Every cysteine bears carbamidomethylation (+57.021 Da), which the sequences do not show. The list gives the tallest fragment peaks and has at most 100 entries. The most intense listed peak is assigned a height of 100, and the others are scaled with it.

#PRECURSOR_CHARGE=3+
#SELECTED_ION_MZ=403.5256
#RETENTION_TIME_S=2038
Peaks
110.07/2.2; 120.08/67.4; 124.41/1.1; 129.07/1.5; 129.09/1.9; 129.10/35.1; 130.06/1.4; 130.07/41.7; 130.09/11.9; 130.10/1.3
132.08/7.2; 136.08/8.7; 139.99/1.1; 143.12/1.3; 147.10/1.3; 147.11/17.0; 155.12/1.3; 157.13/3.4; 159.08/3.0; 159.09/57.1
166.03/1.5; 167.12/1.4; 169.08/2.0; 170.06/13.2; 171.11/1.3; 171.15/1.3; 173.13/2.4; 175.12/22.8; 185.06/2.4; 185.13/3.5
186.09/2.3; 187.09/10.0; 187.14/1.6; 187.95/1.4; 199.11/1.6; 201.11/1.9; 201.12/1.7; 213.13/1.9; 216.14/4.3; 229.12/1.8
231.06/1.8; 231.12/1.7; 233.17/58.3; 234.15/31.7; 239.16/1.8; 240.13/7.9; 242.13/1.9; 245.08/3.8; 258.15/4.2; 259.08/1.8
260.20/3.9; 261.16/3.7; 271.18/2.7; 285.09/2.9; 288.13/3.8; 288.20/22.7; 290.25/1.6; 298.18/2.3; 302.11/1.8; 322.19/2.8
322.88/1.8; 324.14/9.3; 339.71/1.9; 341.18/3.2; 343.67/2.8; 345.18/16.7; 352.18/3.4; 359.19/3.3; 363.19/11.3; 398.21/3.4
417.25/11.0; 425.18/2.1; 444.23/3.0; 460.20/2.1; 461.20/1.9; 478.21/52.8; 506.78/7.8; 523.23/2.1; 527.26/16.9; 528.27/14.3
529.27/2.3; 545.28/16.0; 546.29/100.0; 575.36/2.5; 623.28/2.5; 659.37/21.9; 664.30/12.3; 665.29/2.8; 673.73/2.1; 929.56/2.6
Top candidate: KEWTWDESK
Probability correct: 99%
Molecular formula: C55H77N13O18
Theoretical neutral mass: 1207.5510 Da
Mass error: +3.3 ppm
Explained intensity: 37%
Bond coverage: 7 of 8
Protein's organism: Homo sapiens
Precursor neutral mass: 1207.555 Da
Assigned peaks: 129.10 (y1-H2O), 130.09 (y1-NH3), 147.11 (y1), 159.09 (immonium W), 216.14 (y2-H2O), 234.15 (y2), 240.13 (b2-H2O), 258.15 (b2), 324.14 (y5-NH3²⁺), 345.18 (y3-H2O), 363.19 (y3), 444.23 (b3), 460.20 (y4-H2O), 478.21 (y4), 527.26 (b4-H2O), 545.28 (b4), 664.30 (y5)

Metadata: The biological source of the sample is Homo sapiens. Proteins were digested with trypsin. The technique used to fragment the peptides was HCD.